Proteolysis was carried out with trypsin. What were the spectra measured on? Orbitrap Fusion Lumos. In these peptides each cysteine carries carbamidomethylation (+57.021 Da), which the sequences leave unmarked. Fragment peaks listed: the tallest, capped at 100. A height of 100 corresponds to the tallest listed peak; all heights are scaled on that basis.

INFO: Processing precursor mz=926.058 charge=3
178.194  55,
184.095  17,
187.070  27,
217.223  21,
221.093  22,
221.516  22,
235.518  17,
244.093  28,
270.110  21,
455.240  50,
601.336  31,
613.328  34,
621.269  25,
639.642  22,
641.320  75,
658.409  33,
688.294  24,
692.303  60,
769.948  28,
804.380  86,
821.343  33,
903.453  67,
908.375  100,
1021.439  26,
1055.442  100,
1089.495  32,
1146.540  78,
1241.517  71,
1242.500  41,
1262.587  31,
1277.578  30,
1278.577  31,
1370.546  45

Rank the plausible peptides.
AFVHWYVGEGMEEGEFSEAREDMA
Confidence: very high, 99%
Other contenders: nothing close

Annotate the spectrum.
187.070 = internal-GE; 221.093 = y2; 244.093 = internal-GEG; 455.240 = b4; 613.328 = a5; 621.269 = y5; 641.320 = b5; 692.303 = y6; 804.380 = b6; 821.343 = y7; 903.453 = b7; 908.375 = y8; 1055.442 = y9; 1089.495 = b9; 1146.540 = b10; 1241.517 = y11; 1277.578 = b11; 1278.577 = b11 iso1; 1370.546 = y12

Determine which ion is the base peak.
m/z 1055.442: y9, the last 9 residues (FSEAREDMA), charge 1+.